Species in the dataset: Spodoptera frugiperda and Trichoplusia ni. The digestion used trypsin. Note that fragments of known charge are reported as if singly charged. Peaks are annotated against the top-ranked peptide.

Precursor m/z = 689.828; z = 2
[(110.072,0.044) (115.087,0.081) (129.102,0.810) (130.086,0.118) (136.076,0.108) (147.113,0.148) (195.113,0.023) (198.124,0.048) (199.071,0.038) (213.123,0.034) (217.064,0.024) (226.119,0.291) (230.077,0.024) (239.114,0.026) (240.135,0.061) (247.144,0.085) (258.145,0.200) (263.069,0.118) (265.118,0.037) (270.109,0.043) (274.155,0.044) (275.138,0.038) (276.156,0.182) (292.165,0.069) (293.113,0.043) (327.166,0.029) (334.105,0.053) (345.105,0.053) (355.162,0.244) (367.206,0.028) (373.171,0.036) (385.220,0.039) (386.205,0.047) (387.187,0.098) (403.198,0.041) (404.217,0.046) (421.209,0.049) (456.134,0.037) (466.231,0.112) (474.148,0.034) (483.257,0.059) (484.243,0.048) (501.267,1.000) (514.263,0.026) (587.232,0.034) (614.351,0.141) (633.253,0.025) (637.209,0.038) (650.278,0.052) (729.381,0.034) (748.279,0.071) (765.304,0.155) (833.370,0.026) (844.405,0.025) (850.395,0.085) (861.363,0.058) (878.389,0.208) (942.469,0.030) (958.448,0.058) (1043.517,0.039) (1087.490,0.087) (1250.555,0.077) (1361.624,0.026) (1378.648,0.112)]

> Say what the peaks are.
147.113 y1 +K | 276.156 y2 +E | 404.217 y3 +Q | 501.267 y4 +P | 614.351 y5 +I | 729.381 y6 +D | 844.405 y7 +D | 958.448 y8 +N | 1087.490 y9 +E | 1250.555 y10 +Y | 292.165 b2 +KY | 421.209 b3 +E | 650.278 b5 +ND | 765.304 b6 +D | 878.389 b7 +I | 129.102 y1-H2O | 130.086 y1-NH3 | 258.145 y2-H2O | 386.205 y3-H2O | 387.187 y3-NH3 | 483.257 y4-H2O | 484.243 y4-NH3 | 274.155 b2-H2O | 275.138 b2-NH3 | 403.198 b3-H2O | 633.253 b5-NH3 | 748.279 b6-NH3 | 861.363 b7-NH3 | 850.395 a7 | 1378.648 precursor | 198.124 int(PQ-CO) | 226.119 int(PQ) | 230.077 int(ND) | 265.118 int(YE-CO) | 293.113 int(YE) | 345.105 int(NDD) | 355.162 int(PQE) | 474.148 int(ENDD) | 136.076 immonium Y

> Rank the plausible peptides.
KYENDDIPQEK [99%]

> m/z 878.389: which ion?
The ion b7 gives the peak at m/z 878.389; it corresponds to the first 7 residues (KYENDDI), charge 1+.